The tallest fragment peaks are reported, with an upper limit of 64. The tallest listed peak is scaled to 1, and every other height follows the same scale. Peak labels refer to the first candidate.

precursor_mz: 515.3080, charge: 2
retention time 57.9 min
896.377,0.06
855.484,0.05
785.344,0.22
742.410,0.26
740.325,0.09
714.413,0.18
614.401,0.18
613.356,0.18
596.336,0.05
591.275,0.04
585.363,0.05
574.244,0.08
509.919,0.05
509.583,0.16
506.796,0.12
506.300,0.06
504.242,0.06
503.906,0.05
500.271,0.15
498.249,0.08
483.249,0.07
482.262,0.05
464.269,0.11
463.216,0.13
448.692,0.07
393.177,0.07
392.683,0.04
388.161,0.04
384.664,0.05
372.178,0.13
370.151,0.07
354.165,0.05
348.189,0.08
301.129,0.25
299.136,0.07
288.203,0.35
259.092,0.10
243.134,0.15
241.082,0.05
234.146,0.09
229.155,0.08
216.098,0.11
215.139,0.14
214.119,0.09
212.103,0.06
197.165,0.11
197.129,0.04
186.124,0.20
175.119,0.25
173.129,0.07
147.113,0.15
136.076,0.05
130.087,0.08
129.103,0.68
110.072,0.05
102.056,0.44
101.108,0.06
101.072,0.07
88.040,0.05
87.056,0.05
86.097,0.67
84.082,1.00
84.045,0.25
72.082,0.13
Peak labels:
y1 +R	175.119
y2 +I	288.203
b2 +EL	243.134
b8	742.410
b5-NH3	482.262
a1	102.056
a2	215.139
a8	714.413
prec-H2O++	506.300
prec-NH3++	506.796
imm. V	72.082
imm. E-H2O	84.045
imm. K-NH3	84.082
imm. L/I	86.097
imm. K	101.108
Suggested sequence: ELAGKVGSIR (less likely) / EIKNKEIR (less likely)
More than one peptide fits the precursor and some of the fragments.

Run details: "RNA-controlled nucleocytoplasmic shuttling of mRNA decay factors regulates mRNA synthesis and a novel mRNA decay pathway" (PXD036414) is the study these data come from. Sample origin: Saccharomyces cerevisiae. Digested with trypsin. MS2 spectra: HCD, acquired on Q Exactive.